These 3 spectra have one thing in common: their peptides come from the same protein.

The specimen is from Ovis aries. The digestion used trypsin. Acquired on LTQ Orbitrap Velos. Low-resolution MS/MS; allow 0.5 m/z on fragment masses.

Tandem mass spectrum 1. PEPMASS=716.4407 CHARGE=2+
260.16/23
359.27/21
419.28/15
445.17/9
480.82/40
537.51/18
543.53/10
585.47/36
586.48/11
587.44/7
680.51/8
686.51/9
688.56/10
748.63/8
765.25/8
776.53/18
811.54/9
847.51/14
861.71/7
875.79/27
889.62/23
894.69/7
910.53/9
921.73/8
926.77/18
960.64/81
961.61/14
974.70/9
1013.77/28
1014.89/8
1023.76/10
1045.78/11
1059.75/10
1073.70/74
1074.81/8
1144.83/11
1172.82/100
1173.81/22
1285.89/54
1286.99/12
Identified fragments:
- y2 +LK, 260.16
- y3 +V, 359.27
- y5 +AI, 543.53
- y9, 1013.77
- y10(2+) +R, 585.47
- b3 +FDR, 419.28
- b6 +PFL, 776.53
- b7 +I, 889.62
- b8 +A, 960.64
- b8(2+), 480.82
- b9 +I, 1073.70
- b9(2+), 537.51
- b10 +V, 1172.82
- b11 +L, 1285.89
- a7, 861.71
- b8 M+1, 961.61
- y9 M+1, 1014.89
- b9 M+1, 1074.81
- b10 M+1, 1173.81
- b11 M+1, 1286.99
Leading candidate: FDRPFLIAIVLK
Confidence: 0.99
Lower-ranked matches: none close

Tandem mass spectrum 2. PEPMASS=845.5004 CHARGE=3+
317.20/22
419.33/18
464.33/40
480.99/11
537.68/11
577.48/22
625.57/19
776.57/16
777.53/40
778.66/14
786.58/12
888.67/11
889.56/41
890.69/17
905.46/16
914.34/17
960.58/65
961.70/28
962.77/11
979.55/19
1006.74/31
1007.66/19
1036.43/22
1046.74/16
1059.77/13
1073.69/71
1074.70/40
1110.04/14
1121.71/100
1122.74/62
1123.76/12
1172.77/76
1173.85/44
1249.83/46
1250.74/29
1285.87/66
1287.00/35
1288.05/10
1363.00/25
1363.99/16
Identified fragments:
- y3 +LGK, 317.20
- y4 +F, 464.33
- y5 +I, 577.48
- y7 +SI, 777.53
- y9 +TQ, 1006.74
- y10 +D, 1121.71
- y11 +K, 1249.83
- y11(2+), 625.57
- y12 +L, 1363.00
- b3 +FDR, 419.33
- b6 +PFL, 776.57
- b7 +I, 889.56
- b8 +A, 960.58
- b8(2+), 480.99
- b9 +I, 1073.69
- b9(2+), 537.68
- b10 +V, 1172.77
- b11 +L, 1285.87
- b17(2+), 979.55
- b18(2+) +I, 1036.43
- b19(2+) +F, 1110.04
- y8-NH3, 888.67
- b16-H2O(2+), 914.34
- y7 M+1, 778.66
- b7 M+1, 890.69
- b8 M+1, 961.70
- y9 M+1, 1007.66
- b9 M+1, 1074.70
- y10 M+1, 1122.74
- b10 M+1, 1173.85
- y11 M+1, 1250.74
- b11 M+1, 1287.00
- y12 M+1, 1363.99
Leading candidate: FDRPFLIAIVLKDTQSIIFLGK
Confidence: 0.99
Lower-ranked matches: none close

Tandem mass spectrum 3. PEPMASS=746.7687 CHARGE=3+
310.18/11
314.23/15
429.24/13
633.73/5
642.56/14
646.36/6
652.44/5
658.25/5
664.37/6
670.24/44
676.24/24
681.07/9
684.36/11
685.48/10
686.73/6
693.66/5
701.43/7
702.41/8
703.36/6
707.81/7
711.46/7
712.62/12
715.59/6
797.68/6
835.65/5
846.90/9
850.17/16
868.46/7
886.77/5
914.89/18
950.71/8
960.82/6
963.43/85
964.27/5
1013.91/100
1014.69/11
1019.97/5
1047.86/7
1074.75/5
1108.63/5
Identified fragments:
- y5, 684.36
- y6 +I, 797.68
- y8 +NY, 1074.75
- y11(2+) +VLV, 693.66
- y14(2+) +TVL, 850.17
- y15(2+) +E, 914.89
- y16(2+) +P, 963.43
- y16(3+), 642.56
- y17(2+) +T, 1013.91
- y17(3+), 676.24
- b3 +VLT, 314.23
- y17-H2O(3+), 670.24
- b8-H2O, 835.65
- b13-H2O(2+), 712.62
Leading candidate: VLTPETVLVLVNYIYFKAR
Confidence: 0.99
Lower-ranked matches: none close

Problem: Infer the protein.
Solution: Serpin domain-containing protein (JEQ12_008022, A0A835ZPL0).

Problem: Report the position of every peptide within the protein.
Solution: VLTPETVLVLVNYIYFKAR (189-207), FDRPFLIAIVLK (381-392), FDRPFLIAIVLKDTQSIIFLGK (381-402).

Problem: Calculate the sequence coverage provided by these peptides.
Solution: Coverage by residue: 41 of 409 (10%).